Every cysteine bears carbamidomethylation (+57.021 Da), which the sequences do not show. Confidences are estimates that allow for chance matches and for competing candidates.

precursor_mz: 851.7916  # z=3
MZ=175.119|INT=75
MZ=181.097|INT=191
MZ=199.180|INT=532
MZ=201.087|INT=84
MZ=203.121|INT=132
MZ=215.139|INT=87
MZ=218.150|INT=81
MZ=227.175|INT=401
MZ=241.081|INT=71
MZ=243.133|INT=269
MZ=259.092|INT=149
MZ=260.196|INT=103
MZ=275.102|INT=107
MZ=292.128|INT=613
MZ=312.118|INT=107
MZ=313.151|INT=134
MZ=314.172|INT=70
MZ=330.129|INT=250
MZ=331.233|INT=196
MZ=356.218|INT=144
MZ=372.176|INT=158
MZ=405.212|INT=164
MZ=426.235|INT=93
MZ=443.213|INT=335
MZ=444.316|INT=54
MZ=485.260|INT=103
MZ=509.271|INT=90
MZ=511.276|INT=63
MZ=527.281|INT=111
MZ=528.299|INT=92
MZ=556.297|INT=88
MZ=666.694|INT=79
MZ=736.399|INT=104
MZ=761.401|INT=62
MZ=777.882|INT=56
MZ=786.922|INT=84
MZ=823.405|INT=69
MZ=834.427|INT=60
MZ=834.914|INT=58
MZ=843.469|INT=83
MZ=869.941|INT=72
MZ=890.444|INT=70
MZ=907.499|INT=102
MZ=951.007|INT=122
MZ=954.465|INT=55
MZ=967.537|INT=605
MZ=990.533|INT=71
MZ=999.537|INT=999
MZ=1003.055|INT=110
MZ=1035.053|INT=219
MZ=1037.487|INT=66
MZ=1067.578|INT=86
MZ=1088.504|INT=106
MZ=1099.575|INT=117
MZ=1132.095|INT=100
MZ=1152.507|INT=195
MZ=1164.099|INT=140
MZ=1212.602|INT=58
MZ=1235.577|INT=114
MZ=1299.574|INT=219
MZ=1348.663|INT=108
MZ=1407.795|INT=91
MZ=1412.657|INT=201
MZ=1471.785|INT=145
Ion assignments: y2 +LK 260.20; y3 +A 331.23; y4 +L 444.32; y13 1471.79; y13^2+ 736.40; y14^2+ +T 786.92; y15^2+ +L 843.47; y17^2+ +GA 907.50; y18^2+ +S 951.01; y19^2+ +P 999.54; y20^2+ +A 1035.05; y21^2+ +E 1099.58; y22^2+ +E 1164.10; b2 +IL 227.18; b3 +E 356.22; b4 +E 485.26; b5 +A 556.30; y13-CH4SO 1407.80; y19-CH4SO^2+ 967.54; y19-H2O^2+ 990.53; y20-CH4SO^2+ 1003.06; y21-CH4SO^2+ 1067.58; y22-CH4SO^2+ 1132.10; a2 199.18; a5 528.30; int(EEA-H2O) 312.12; int(APSG) 313.15; int(EEA) 330.13; int(LEE) 372.18; int(PSGAL) 426.24; int(LEEA) 443.21; int(PSGALT) 527.28
Best match: ILEEAPSGALTPELRQEM[Oxidation]GALALK
P(correct): 99%
Intensity explained: 61%
Residues the ladder does not order: G8-A9, P12-A20, L23-K24

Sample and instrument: The sample was prepared from Moorella thermoacetica ATCC 39073. Experimental condition: strain: ATCC 39073; material: spores; treatment: sporulation at 55 °C; medium: meat liver agar; extract: total spore protein extract. Proteolysis: trypsin. Fragment spectra were generated by HCD and measured on Exactive Plus.